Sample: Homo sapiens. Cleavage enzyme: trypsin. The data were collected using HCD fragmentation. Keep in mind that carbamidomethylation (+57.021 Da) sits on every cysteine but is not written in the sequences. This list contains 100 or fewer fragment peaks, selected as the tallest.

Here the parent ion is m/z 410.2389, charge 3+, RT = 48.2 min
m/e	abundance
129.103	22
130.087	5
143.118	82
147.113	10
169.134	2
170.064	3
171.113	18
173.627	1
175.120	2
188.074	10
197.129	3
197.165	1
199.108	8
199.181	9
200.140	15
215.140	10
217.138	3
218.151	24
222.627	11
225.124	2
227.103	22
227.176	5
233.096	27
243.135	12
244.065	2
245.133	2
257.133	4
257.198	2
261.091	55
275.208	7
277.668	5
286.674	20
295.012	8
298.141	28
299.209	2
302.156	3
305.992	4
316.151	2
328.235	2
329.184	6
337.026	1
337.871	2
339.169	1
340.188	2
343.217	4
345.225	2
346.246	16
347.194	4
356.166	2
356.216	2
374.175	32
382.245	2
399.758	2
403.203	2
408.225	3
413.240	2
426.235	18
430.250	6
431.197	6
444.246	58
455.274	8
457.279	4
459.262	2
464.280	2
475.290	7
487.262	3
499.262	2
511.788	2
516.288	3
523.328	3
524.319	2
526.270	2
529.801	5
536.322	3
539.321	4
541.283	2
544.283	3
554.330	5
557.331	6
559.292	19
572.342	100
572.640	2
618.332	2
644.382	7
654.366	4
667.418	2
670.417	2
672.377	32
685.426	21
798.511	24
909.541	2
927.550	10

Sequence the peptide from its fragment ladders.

The 3+ precursor ion, m/z 410.2389, has neutral mass 1227.695 Da.

y ladder, starting at 19.018 for water plus a proton, read from the C-terminus:
y1 147.113: +128.095 = K
y2 275.208: +128.095 = K
y3 346.246: +71.038 = A
y4 475.290: +129.044 = E
y5 572.342: +97.052 = P
y6 685.426: +113.084 = L/I
y7 798.511: +113.085 = L/I
y8 927.550: +129.039 = E
Subtracting the last y ion from MH+: 301.15 = residues left unassigned

b ladder as read from the N-terminus, with a proton (1.007) as the base:
b2 171.113: +170.106 = a gap that may be A + V, or G + L/I (this step gives no order)
b3 302.156: +131.043 = M
b4 431.197: +129.041 = E
b5 544.283: +113.086 = L/I

Together the steps give [gap 170.106]MELLPEAKK, with each open stretch written as its mass. L stands for leucine or isoleucine, which have the same mass.

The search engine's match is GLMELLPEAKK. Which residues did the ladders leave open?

The gap of 170.106 is GL, calculated 170.106.
Whole peptide: calculated 1227.690 Da, measured 1227.695.

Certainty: high
Peak assignments: 129.10 [y_1-H2O]; 130.09 [y_1-NH3]; 143.12 [a_2]; 147.11 [y_1]; 171.11 [b_2]; 173.63 [y_3^2]; 199.11 [internal PE-CO]; 199.18 [internal LL-CO]; 200.14 [internal AK]; 215.14 [internal EL-CO]; 217.14 [internal LM-CO]; 225.12 [internal EL-H2O]; 227.10 [internal PE]; 227.18 [internal LL]; 233.10 [internal ME-CO]; 243.14 [internal EL]; 245.13 [internal LM]; 257.20 [y_2-H2O]; 261.09 [internal ME]; 275.21 [y_2]; 277.67 [y_5-H2O^2]; 286.67 [y_5^2]; 298.14 [internal PEA]; 302.16 [b_3]; 328.24 [y_3-H2O]; 329.18 [internal EAK]; 340.19 [internal LPE]; 343.22 [y_6^2]; 346.25 [y_3]; 356.17 [internal LME-H2O]; 356.22 [internal ELL]; 374.18 [internal LME]; 399.76 [y_7^2]; 403.20 [a_4]; 426.24 [internal PEAK]; 431.20 [b_4]; 455.27 [y_8-H2O^2]; 457.28 [y_4-H2O]; 464.28 [y_8^2]; 475.29 [y_4]; 487.26 [internal LMEL]; 516.29 [a_5]; 526.27 [b_5-H2O]; 529.80 [y_9^2]; 544.28 [b_5]; 554.33 [y_5-H2O]; 572.34 [y_5]; 667.42 [y_6-H2O]; 685.43 [y_6]; 798.51 [y_7]; 909.54 [y_8-H2O]; 927.55 [y_8]